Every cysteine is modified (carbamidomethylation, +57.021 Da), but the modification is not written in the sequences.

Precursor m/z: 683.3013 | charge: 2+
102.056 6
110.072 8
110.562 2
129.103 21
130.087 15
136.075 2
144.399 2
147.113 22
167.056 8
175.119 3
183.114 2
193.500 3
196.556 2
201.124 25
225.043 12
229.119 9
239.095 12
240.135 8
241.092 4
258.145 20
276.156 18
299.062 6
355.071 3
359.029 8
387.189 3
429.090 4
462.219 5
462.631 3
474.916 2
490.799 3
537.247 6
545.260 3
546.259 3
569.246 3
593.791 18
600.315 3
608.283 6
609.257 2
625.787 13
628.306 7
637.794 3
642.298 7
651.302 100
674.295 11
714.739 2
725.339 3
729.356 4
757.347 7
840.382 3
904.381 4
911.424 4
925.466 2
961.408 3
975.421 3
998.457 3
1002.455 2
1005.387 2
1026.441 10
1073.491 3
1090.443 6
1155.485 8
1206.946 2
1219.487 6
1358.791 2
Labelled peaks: 102.056 immonium E | 129.103 y1-18 | 130.087 y1-17 | 147.113 y1 | 201.124 a2 | 229.119 b2 | 258.145 y2-18 | 276.156 y2 | 387.189 y3-18 | 462.219 y4 | 537.247 y10-64^2 | 545.260 y5-64 | 569.246 y10^2 | 593.791 y11-64^2 | 600.315 a6 | 609.257 y5 | 625.787 y11^2 | 628.306 b6 | 651.302 prec-64^2 | 674.295 prec-18^2 | 729.356 a7 | 757.347 b7 | 840.382 b8-64 | 904.381 b8 | 961.408 b9 | 1002.455 y9-64 | 1073.491 y10-64 | 1090.443 b10 | 1155.485 b11-64 | 1219.487 b11
ID: DLAGRDEM(ox)GEEK
Confidence in the match: 0.99
Also possible: -
Modifications: oxidation on M8
Calculated mass: 1364.5878 Da
Mass error: +0.2 ppm
Matched intensity: 70%
Cleavages seen: 8 of 11
From protein: Myosin-9 (MYH9, A0A671YF00)
Residues: 1584-1595

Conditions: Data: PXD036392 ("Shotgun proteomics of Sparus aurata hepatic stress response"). This one is from Sparus aurata. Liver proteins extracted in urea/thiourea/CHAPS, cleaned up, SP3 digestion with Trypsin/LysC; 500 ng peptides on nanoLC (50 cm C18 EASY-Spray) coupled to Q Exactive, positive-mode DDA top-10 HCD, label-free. Experimental condition: material: liver; trial: overcrowding; time: 54 days. The digesting enzyme was trypsin. Instrument of acquisition: Q Exactive.